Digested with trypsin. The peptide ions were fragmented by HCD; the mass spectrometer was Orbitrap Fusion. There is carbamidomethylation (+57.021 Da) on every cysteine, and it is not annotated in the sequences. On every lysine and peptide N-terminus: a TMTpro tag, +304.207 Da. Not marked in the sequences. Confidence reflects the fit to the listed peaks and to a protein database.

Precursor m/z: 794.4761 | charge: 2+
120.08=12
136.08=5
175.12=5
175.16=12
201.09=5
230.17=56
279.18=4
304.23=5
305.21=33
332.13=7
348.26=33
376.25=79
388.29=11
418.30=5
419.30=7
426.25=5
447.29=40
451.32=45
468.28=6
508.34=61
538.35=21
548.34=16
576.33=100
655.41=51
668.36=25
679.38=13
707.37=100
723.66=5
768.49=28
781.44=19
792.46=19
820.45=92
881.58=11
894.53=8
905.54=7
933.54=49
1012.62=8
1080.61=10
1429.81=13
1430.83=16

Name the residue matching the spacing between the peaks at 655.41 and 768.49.
Observed 113.08, residue mass 113.08, matched to leucine or isoleucine (L/I).

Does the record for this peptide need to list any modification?
No, none.

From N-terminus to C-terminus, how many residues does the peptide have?
9 residues.

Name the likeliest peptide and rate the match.
AAEMLLFGK
P(correct): 99%
Next best: none

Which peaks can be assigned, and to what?
451.32: y1 | 508.34: y2 | 655.41: y3 | 768.49: y4 | 881.58: y5 | 1012.62: y6 | 376.25: b1 | 447.29: b2 | 576.33: b3 | 707.37: b4 | 820.45: b5 | 933.54: b6 | 1080.61: b7 | 348.26: a1 | 419.30: a2 | 548.34: a3 | 679.38: a4 | 792.46: a5 | 905.54: a6 | 201.09: int(AE) | 332.13: int(AEM) | 120.08: Imm-F | 305.21: cleaved tag

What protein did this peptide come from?
Enoyl-CoA delta isomerase 2 (Eci2, Q5XIC0), residues 293 to 301 (shared; other genes: 1).

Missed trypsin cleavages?
No site was missed.

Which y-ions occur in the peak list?
y1, y2, y3, y4, y5 and y6.